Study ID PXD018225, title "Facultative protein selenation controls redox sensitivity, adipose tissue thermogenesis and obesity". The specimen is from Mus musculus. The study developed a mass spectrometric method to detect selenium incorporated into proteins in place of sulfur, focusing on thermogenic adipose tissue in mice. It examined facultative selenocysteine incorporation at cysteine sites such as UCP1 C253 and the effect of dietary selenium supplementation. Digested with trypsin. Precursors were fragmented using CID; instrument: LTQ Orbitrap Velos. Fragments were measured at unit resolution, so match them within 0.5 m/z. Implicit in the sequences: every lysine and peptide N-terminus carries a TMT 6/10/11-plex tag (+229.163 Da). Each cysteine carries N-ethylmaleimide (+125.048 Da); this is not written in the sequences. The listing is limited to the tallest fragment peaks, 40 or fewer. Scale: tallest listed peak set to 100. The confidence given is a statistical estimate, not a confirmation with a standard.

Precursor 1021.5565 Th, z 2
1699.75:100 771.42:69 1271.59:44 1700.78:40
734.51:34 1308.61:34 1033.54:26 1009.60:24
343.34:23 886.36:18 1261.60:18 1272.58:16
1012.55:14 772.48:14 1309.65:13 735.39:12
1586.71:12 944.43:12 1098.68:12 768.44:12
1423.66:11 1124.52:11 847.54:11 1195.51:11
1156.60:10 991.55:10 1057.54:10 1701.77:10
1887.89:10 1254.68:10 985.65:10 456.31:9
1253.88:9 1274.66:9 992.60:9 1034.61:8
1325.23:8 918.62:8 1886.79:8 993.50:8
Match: LPCIYLVDSGGANLPR
Confidence: high, 90%
PTMs: only the fixed ones
Chemical formula: C89[13C]4H149N22[15N]O26S
Theoretical neutral mass: 2041.0869 Da
Mass error: +5.6 ppm
Backbone bonds with an ion: 6 of 15
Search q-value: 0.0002
Source protein: Methylcrotonoyl-CoA carboxylase beta chain, mitochondrial (Mccc2, Q3ULD5)
Organism: Mus musculus
Residues the ladder does not order: P2-I4, S9-R16
Peak assignments: {"771.42": "y8", "886.36": "y9", "985.65": "y10", "1098.68": "y11", "1261.60": "y12", "1699.75": "y15", "343.34": "b1", "944.43": "b5", "1057.54": "b6", "1156.60": "b7", "1271.59": "b8", "1012.55": "p-H2O++", "772.48": "y8 iso1", "1272.58": "b8 iso1", "1700.78": "y15 iso1"}